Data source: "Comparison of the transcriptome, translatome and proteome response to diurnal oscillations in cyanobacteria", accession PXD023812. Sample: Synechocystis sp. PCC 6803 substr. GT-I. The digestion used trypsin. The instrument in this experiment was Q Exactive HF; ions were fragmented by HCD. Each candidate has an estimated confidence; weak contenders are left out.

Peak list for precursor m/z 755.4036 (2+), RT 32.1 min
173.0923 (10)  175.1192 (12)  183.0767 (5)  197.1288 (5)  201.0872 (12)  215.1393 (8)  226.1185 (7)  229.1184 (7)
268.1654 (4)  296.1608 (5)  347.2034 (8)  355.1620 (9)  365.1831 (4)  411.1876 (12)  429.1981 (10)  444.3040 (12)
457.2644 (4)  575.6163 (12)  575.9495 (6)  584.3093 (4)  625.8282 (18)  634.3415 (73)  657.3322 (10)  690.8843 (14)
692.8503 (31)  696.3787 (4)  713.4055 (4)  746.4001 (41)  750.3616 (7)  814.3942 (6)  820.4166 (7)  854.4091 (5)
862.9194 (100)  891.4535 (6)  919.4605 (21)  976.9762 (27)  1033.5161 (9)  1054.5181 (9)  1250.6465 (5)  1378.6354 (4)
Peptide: EIPQELSPGDRLR (almost certain)
Mods: none; Formula: C64H108N20O22; Monoisotopic mass: 1508.7947 Da; Share of listed intensity explained: 37%; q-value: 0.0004; Protein: NADH-glutamate synthase small subunit (gltD, P72762); Position in protein: 13-25; Organism: Synechocystis sp.; Neutral mass: 1508.793 Da
Annotated peaks: 634.3415 = y11(2+), 746.4001 = prec-H2O(2+), 625.8282 = y11-NH3(2+), 690.8843 = y12(2+), 444.3040 = y3, 175.1192 = y1, 355.1620 = internal PQE, 215.1393 = a2, 1250.6465 = y11-NH3, 696.3787 = y6-NH3, 457.2644 = y8(2+), 713.4055 = y6